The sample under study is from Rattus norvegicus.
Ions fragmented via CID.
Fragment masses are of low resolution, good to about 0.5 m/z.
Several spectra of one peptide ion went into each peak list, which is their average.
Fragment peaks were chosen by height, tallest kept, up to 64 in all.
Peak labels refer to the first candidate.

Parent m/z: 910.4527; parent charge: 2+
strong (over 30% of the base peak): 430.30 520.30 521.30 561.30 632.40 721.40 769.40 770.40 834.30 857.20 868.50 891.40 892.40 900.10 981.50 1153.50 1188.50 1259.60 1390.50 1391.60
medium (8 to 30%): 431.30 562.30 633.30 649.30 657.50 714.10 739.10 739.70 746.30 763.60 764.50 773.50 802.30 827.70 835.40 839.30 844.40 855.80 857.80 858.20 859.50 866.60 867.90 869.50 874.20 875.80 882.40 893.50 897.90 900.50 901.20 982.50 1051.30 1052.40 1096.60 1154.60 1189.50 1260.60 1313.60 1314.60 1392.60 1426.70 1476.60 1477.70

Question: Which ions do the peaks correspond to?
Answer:
| m/z | ion |
|---|---|
| 430.30 | y4 |
| 561.30 | y5 +M |
| 632.40 | y6 +A |
| 769.40 | y7 +H |
| 868.50 | y8 +V |
| 981.50 | y9 +L |
| 1096.60 | y10 +D |
| 1153.50 | y11 +G |
| 1313.60 | y12 +C[Carbamidomethyl] |
| 657.50 | y12++ |
| 1426.70 | y13 +L |
| 714.10 | y13++ |
| 763.60 | y14++ +V |
| 839.30 | b7 |
| 1188.50 | b10 +LVH |
| 1259.60 | b11 +A |
| 1390.50 | b12 +M |
| 649.30 | b5-H2O |
| 431.30 | y4 iso1 |
| 562.30 | y5 iso1 |
| 633.30 | y6 iso1 |
| 770.40 | y7 iso1 |
| 869.50 | y8 iso1 |
| 982.50 | y9 iso1 |
| 1154.60 | y11 iso1 |
| 1189.50 | b10 iso1 |
| 1260.60 | b11 iso1 |
| 1314.60 | y12 iso1 |
| 1391.60 | b12 iso1 |

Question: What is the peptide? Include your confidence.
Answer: FFVLC[Carbamidomethyl]GDLVHAMPGTR (prob. 99%)